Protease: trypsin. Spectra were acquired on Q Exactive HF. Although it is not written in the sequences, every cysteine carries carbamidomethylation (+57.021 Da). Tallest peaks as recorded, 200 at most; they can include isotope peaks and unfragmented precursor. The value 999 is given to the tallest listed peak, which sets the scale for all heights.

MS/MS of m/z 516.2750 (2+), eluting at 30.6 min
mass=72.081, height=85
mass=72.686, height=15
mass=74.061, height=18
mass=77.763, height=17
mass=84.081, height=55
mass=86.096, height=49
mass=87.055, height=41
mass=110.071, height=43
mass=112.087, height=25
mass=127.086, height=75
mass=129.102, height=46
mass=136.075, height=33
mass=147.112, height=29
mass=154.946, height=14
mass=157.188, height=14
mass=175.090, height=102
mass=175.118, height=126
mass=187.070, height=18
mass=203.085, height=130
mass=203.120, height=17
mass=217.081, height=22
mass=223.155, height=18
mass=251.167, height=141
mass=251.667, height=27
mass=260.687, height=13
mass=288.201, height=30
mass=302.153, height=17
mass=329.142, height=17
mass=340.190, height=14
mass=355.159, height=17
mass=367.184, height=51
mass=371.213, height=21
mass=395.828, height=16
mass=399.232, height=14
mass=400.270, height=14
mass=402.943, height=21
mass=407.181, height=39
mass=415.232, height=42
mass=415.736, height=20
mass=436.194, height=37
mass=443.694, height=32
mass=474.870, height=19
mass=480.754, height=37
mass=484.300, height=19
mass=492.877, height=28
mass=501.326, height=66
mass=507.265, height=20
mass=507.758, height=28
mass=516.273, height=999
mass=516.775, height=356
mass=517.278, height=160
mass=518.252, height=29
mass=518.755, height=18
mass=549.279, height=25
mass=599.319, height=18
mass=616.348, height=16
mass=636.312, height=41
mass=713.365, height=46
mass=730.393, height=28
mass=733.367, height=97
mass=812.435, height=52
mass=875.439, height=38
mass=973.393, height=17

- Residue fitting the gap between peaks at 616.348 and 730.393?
  The two peaks differ by 114.045; this matches asparagine (N), residue mass 114.043.

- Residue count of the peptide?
  It has 9 residues.

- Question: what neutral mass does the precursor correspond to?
  1030.535 Da, from (m/z − 1.00728) × 2.

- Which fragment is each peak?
  y1 at 175.118; y4 at 501.326; y4(2+) at 251.167; y5 at 616.348; y6 at 730.393; y7(2+) at 415.232; y8(2+) at 480.754; b2 at 203.085; b3 at 302.153; y3-NH3 at 371.213; y4-NH3 at 484.300; y5-NH3 at 599.319; y6-NH3 at 713.365; y7-NH3 at 812.435; a2 at 175.090; prec-H2O(2+) at 507.265; prec-NH3(2+) at 507.758; prec(2+) at 516.273; internal VND at 329.142; immonium V at 72.081; immonium L/I at 86.096; immonium N at 87.055; immonium R-NH3 at 112.087; y4(2+) isotope at 251.667; y7(2+) isotope at 415.736; prec(2+) isotope at 516.775; prec(2+) 2nd isotope at 517.278

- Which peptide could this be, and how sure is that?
  AMVNDLGRR
Assignment confidence: 99%
Lower-ranked matches: none found
Looks chimeric with: ADNPSLTCR (2+), giving b2 at 187.070; y3 at 436.194; y4 at 549.279; y5 at 636.312; y6 at 733.367